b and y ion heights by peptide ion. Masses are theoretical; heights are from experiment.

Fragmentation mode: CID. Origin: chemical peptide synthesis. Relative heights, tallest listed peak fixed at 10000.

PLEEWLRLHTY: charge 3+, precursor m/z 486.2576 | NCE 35
182.081 [3157] y1
211.144 [1842] b2
283.129 [2368] y2
340.187 [789] b3
420.188 [1053] y3
469.229 [4736] b4
494.772 [526] y7 2+
519.293 [263] b8 2+
533.272 [1053] y4
559.293 [1316] y8 2+
587.822 [7104] b9 2+
623.814 [10000] y9 2+
638.346 [5264] b10 2+
655.309 [526] b5
680.356 [7368] y10 2+
689.373 [526] y5
924.494 [263] b7

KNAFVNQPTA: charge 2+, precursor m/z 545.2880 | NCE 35
191.103 [400] y2
243.145 [400] b2
288.155 [6201] y3
314.182 [500] b3
401.714 [600] b7 2+
416.214 [1600] y4
450.240 [600] b8 2+
461.251 [2200] b4
500.764 [7300] b9 2+
530.257 [3301] y5
560.319 [5498] b5
629.325 [1899] y6
674.362 [2400] b6
776.394 [1000] y7
802.421 [10000] b7
847.431 [400] y8

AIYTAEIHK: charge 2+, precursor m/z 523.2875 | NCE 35
185.128 [1400] b2
284.172 [400] y2
348.192 [600] b3
349.695 [200] y6 2+
397.256 [500] y3
431.227 [10000] y7 2+
449.239 [500] b4
450.235 [200] b8 2+
487.769 [700] y8 2+
597.336 [2100] y5
649.319 [400] b6
698.383 [3799] y6
762.403 [200] b7
861.446 [7002] y7
899.462 [900] b8

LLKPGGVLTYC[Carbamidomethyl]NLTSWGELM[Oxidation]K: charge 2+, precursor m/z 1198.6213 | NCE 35
593.296 [1250] y5
665.434 [833] b7
778.519 [833] b8
779.376 [1250] y6
866.408 [1666] y7
879.566 [417] b9
967.455 [1666] y8
995.509 [417] b18 2+
1021.490 [10000] y18 2+
1042.630 [1250] b10
1052.051 [417] b19 2+
1080.539 [833] y9
1085.537 [5415] y19 2+
1125.568 [417] b20 2+
1142.079 [417] y20 2+
1316.703 [833] b12
1354.613 [1666] y11
1429.787 [833] b13
1517.676 [1666] y12
1530.835 [1250] b14
1617.867 [1250] b15
1618.724 [2500] y13
1731.808 [1250] y14
1803.946 [1250] b16
1990.010 [833] b18

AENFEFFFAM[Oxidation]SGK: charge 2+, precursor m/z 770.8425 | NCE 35
291.166 [1400] y3
315.130 [800] b3
438.202 [2300] y4
462.198 [1500] b4
509.239 [3999] y5
591.241 [2900] b5
656.307 [7100] y6
670.803 [2800] y11 2+
735.324 [100] y12 2+
738.309 [3999] b6
803.376 [7900] y7
885.378 [2400] b7
950.444 [10000] y8
1032.446 [1801] b8
1079.487 [7202] y9
1103.483 [1600] b9
1226.555 [2000] y10
1250.519 [2100] b10
1337.551 [700] b11
1340.598 [1300] y11
1394.572 [300] b12

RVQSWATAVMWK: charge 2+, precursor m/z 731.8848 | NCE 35
333.192 [3000] y2
384.235 [300] b3
403.715 [200] y7 2+
415.219 [300] b7 2+
450.738 [700] b8 2+
464.233 [2700] y3
471.267 [200] b4
500.272 [800] b9 2+
563.301 [1100] y4
565.792 [200] b10 2+
604.300 [100] y10 2+
634.338 [600] y5
657.347 [1200] b5
658.832 [1300] b11 2+
806.423 [5601] y7
829.432 [800] b7
900.469 [3401] b8
992.502 [300] y8
999.537 [7202] b9
1079.534 [100] y9
1130.578 [10000] b10
1306.661 [300] y11
1316.657 [3201] b11

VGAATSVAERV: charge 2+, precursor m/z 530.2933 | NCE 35
157.097 [100] b2
228.134 [900] b3
274.187 [700] y2
299.171 [900] b4
330.687 [100] y6 2+
381.211 [100] y7 2+
400.219 [800] b5
403.230 [1300] y3
416.730 [300] y8 2+
452.248 [700] y9 2+
471.754 [10000] b10 2+
474.267 [4700] y4
480.759 [3899] y10 2+
487.251 [800] b6
573.336 [1899] y5
586.320 [900] b7
657.357 [500] b8
660.367 [3701] y6
761.415 [3799] y7
786.399 [500] b9
832.452 [1300] y8
903.489 [500] y9
942.500 [300] b10
960.511 [400] y10

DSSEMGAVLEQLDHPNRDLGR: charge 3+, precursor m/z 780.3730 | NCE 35
345.224 [500] y3
414.228 [400] y7 2+
419.141 [300] b4
482.757 [1801] y8 2+
540.271 [200] y9 2+
550.181 [400] b5
596.813 [300] y10 2+
607.203 [100] b6
660.842 [600] y11 2+
678.240 [900] b7
725.363 [1600] y12 2+
827.448 [100] y7
831.440 [3501] y14 2+
866.958 [1700] y15 2+
890.392 [200] b9
895.469 [10000] y16 2+
940.434 [100] b17 2+
960.989 [5898] y17 2+
964.507 [800] y8
997.947 [700] b18 2+
1019.435 [100] b10
1025.510 [1700] y18 2+
1069.026 [1801] y19 2+
1375.605 [100] b13

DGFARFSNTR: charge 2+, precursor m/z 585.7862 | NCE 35
320.124 [100] b3
477.242 [100] y4
528.273 [10000] y9 2+
547.262 [200] b5
624.310 [400] y5
895.406 [100] b8
996.453 [100] b9

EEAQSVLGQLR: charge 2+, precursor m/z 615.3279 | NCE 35
175.119 [200] y1
259.092 [300] b2
288.203 [1300] y2
330.130 [400] b3
386.737 [100] y7 2+
416.262 [900] y3
450.767 [400] y8 2+
458.188 [500] b4
473.283 [8198] y4
486.285 [1000] y9 2+
545.220 [500] b5
550.807 [300] y10 2+
586.367 [10000] y5
644.289 [1100] b6
685.436 [1700] y6
757.373 [1400] b7
772.468 [4299] y7
814.394 [500] b8
900.526 [800] y8
942.453 [400] b9
971.563 [1000] y9
1055.537 [600] b10
1100.606 [100] y10

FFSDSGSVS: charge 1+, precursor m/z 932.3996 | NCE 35
436.204 [200] y5
497.203 [600] b4
551.231 [100] y6
584.235 [400] b5
638.263 [600] y7
641.257 [500] b6
728.289 [1400] b7
827.357 [10000] b8

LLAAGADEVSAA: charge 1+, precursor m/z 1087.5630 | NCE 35
426.271 [200] b5
497.308 [300] b6
612.335 [900] b7
719.321 [300] y8
741.378 [1600] b8
790.358 [1100] y9
840.446 [7500] b9
861.395 [1300] y10
927.478 [4600] b10
998.515 [10000] b11